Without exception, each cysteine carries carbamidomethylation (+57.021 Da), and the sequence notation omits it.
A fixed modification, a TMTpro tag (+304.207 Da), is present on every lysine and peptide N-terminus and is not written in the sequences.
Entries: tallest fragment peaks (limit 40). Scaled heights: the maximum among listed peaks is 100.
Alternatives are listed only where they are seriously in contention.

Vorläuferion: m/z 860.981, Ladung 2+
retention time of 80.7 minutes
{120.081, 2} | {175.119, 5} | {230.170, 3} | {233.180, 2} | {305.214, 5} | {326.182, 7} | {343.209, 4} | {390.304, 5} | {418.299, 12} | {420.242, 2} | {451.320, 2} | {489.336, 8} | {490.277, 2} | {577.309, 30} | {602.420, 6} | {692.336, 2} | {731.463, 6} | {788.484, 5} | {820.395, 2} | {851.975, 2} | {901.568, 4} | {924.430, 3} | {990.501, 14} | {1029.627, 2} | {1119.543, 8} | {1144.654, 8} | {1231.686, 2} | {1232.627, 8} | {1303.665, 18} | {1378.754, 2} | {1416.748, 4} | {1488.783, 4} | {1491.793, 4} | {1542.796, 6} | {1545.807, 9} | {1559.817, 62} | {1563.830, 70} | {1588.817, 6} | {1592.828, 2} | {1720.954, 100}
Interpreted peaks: 175.119: y1, 343.209: y3, 490.277: y4, 577.309: y5, 692.336: y6, 820.395: y7, 990.501: y9, 1119.543: y10, 1232.627: y11, 1303.665: y12, 418.299: b1, 489.336: b2, 602.420: b3, 731.463: b4, 788.484: b5, 901.568: b6, 1029.627: b7, 1144.654: b8, 1231.686: b9, 1378.754: b10, 326.182: y3-NH3, 390.304: a1, 851.975: prec-H2O++, 1720.954: prec, 120.081: F immonium, 305.214: whole tag
Top candidate: LAIEGLQDSFPAR
Reliability: secure, 99%
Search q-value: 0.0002 | Residues the ladder does not order: P11-A12

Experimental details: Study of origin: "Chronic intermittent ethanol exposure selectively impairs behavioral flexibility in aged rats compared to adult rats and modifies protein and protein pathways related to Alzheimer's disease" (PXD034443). The sample comes from Rattus norvegicus. Conditions of this sample: material: hippocampus; time: aged (70 weeks old at start); tmt mix: ethanol gavage and water gavage rats; fraction: 4. Digest: trypsin. Mass spectrometer used: Q Exactive HF.